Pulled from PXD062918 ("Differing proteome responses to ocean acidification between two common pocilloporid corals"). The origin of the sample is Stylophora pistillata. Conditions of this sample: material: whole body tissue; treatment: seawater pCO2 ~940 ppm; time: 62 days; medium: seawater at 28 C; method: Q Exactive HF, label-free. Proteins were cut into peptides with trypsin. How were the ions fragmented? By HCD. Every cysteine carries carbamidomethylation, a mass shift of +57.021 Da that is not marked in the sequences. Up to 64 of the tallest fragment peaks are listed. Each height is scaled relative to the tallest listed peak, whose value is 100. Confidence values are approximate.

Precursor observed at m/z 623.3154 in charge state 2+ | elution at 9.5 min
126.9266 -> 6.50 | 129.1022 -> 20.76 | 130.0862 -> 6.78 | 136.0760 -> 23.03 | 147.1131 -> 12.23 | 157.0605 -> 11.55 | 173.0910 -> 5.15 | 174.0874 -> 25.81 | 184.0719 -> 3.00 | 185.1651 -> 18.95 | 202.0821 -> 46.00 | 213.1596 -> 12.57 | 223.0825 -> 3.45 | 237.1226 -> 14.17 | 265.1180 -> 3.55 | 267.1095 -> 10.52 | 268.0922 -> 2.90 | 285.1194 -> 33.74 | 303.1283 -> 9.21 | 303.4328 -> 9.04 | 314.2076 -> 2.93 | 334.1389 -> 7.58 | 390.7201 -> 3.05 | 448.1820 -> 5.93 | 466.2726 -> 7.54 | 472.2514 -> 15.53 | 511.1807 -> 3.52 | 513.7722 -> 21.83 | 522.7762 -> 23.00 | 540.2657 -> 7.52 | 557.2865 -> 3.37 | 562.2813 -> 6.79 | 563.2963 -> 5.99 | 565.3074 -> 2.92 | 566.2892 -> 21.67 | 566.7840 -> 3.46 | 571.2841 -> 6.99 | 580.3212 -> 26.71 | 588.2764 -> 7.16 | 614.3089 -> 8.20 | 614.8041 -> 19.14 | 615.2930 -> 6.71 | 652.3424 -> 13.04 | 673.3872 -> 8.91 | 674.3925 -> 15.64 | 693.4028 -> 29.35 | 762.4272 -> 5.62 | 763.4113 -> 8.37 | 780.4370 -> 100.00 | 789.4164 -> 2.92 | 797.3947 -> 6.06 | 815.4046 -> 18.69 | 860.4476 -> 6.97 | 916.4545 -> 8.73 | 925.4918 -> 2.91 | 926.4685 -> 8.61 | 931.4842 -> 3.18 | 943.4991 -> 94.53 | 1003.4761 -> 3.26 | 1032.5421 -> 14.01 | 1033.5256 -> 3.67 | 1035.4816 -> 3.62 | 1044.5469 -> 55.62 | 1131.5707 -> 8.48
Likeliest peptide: NSTYSLNYRK (prob. 99%)
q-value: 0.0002
From protein: Transketolase (TKT, A0A2B4S9C0)
Organism: Stylophora pistillata
Order taken from the database: Y8-R9
Labelled peaks:
| m/z | ion |
|---|---|
| 147.11 | y1 +K |
| 466.27 | y3 +YR |
| 580.32 | y4 +N |
| 693.40 | y5 +L |
| 780.44 | y6 +S |
| 390.72 | y6(2+) |
| 943.50 | y7 +Y |
| 472.25 | y7(2+) |
| 1044.55 | y8 +T |
| 522.78 | y8(2+) |
| 1131.57 | y9 +S |
| 566.29 | y9(2+) |
| 202.08 | b2 +NS |
| 303.13 | b3 +T |
| 129.10 | y1-H2O |
| 130.09 | y1-NH3 |
| 563.30 | y4-NH3 |
| 762.43 | y6-H2O |
| 763.41 | y6-NH3 |
| 925.49 | y7-H2O |
| 926.47 | y7-NH3 |
| 513.77 | y8-H2O(2+) |
| 557.29 | y9-H2O(2+) |
| 184.07 | b2-H2O |
| 285.12 | b3-H2O |
| 448.18 | b4-H2O |
| 174.09 | a2 |
| 614.31 | prec-H2O(2+) |
| 614.80 | prec-NH3(2+) |
| 237.12 | TY-CO internal |
| 265.12 | TY internal |
| 136.08 | imm Y |